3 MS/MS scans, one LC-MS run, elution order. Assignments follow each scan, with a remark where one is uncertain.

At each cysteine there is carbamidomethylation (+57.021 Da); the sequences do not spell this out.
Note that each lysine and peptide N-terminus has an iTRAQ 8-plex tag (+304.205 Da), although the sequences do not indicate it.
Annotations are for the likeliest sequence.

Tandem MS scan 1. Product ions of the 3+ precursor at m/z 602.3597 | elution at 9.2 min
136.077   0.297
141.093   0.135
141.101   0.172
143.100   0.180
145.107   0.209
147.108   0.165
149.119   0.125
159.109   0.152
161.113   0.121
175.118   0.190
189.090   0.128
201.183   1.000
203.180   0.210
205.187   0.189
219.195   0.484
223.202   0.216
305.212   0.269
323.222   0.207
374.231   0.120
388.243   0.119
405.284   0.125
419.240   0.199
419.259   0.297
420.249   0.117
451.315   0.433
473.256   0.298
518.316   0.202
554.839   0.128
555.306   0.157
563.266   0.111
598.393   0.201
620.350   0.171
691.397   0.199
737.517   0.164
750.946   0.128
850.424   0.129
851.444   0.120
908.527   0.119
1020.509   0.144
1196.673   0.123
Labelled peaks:
451.315: y(1) +K
598.393: y(2) +F
737.517: b(1) +K
305.212: intact tag
Best match: KCPNVFK (prob. 50%)

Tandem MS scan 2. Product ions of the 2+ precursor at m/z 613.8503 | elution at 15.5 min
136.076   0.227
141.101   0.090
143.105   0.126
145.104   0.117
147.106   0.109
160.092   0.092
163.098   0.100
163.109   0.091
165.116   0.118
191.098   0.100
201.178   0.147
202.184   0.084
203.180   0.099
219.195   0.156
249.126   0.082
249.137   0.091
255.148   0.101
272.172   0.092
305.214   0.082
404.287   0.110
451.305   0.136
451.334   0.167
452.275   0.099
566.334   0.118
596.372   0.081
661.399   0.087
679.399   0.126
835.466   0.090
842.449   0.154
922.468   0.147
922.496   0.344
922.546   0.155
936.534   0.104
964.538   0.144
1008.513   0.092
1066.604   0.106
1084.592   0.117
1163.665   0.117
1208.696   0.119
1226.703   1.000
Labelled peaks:
272.172: y(2) +PR
661.399: y(5) +IYI
835.466: y(7) +SS
679.399: b(4)
842.449: b(5) +Y
255.148: y(2)-NH3
1226.703: parent
136.076: Imm-Y
305.214: intact tag
Best match: SSSIYIPR (prob. 80%)

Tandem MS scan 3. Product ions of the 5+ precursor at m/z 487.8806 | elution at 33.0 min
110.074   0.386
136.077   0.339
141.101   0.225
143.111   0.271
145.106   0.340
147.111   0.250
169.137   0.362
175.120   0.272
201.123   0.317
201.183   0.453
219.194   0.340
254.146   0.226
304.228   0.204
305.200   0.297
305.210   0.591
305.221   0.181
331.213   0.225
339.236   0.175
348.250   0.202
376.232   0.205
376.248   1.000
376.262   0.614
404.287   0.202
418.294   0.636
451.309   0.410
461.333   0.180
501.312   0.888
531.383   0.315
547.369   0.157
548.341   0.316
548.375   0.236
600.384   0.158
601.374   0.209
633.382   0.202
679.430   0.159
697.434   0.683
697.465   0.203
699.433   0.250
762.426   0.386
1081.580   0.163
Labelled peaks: -
Best match: no reliable match

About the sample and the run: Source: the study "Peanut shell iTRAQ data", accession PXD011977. Organism of origin: Arachis hypogaea. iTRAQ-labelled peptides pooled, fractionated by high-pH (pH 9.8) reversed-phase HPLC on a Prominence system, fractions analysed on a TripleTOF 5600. Sample conditions: run type: fraction series; material: shell; extract: high-pH reversed-phase peptide fraction; itraq channels: mixed treatment conditions. The peptides result from digestion with trypsin. Instrument used: TripleTOF 5600.